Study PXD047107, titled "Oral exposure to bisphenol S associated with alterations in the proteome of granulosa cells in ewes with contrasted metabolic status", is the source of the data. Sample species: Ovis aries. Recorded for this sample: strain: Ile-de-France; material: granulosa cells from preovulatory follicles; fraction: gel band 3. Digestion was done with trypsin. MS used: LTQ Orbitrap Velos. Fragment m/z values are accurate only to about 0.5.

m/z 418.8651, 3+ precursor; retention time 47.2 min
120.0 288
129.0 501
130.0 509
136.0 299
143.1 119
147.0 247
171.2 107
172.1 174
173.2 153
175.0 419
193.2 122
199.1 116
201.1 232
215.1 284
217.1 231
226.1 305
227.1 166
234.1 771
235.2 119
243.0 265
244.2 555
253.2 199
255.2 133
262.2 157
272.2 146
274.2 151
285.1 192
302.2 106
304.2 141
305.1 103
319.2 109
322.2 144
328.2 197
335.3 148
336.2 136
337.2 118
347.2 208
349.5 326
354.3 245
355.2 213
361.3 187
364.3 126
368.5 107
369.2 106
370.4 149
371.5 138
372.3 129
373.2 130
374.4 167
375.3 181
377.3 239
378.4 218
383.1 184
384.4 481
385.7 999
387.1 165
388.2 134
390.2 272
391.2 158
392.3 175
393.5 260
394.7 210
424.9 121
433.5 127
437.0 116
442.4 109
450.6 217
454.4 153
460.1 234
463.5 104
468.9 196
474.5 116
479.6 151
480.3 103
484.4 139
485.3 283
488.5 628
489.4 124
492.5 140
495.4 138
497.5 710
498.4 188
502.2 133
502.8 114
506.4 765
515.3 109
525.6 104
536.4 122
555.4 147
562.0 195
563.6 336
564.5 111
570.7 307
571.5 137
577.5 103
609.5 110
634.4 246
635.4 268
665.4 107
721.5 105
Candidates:
* EQTEFGITSDK | low
* THSGPNATPEDK via the M+1 peak | very low
The evidence is split between these peptides.
Identified fragments (best match):
226.1: y4++
349.5: y3+
384.4: y7++
488.5: b4+
489.4: b4+ isotope
497.5: b9++
563.6: y5+ or y10++